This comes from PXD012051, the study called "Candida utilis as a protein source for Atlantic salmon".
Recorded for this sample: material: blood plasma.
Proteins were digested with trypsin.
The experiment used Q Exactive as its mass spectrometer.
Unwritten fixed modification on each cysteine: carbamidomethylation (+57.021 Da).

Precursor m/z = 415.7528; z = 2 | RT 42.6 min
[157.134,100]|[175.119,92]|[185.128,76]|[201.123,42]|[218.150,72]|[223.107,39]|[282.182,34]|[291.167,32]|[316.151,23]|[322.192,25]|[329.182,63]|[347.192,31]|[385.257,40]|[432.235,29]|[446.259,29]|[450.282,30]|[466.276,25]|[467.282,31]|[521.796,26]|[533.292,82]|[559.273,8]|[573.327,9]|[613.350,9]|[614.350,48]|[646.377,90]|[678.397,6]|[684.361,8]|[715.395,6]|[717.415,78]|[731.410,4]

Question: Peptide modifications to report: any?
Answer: None to report.

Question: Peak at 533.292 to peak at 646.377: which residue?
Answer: The residue mass of leucine or isoleucine (L/I) is 113.084, which matches the gap of 113.085.

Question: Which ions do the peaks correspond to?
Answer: [(218.150, "y2"), (347.192, "y3"), (446.259, "y4"), (533.292, "y5"), (646.377, "y6"), (717.415, "y7"), (185.128, "b2"), (613.350, "b6"), (201.123, "y2-NH3"), (329.182, "y3-H2O"), (157.134, "a2"), (316.151, "internal-SVE")]

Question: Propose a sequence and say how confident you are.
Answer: IALSVEAK (prob. 0.99)

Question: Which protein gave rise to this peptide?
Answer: Collagen alpha-1(XXII) chain isoform X1 (LOC106570233, A0A1S3M3L4), residues 370 to 377 (not unique: other genes encoding it, 1).

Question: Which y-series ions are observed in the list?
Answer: y2, y3, y4, y5, y6 and y7.

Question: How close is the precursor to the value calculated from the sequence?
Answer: Against the calculated m/z of 415.7527, the error is +0.2 ppm.